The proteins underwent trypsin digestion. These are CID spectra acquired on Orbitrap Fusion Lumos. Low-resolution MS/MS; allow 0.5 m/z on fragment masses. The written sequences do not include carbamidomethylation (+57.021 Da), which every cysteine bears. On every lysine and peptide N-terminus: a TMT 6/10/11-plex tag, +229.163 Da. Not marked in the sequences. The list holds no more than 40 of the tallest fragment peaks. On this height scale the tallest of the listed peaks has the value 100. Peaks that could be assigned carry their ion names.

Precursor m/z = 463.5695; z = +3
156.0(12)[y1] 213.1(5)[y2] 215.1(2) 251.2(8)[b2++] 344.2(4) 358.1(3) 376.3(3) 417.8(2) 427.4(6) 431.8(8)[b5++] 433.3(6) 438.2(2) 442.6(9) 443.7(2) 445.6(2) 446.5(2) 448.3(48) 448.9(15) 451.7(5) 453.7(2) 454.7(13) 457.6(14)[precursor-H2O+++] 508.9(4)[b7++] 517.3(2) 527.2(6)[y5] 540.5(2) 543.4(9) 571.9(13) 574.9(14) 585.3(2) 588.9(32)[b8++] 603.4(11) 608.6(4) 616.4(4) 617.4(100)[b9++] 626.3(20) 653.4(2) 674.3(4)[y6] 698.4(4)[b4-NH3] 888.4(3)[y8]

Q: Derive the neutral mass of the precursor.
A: With 1.00728 as the proton mass, (m/z − 1.00728) × 3 = 1387.687 Da.

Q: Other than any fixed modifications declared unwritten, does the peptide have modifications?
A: No modifications to list.

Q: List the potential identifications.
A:
1. RDTLFGPCGH (99%)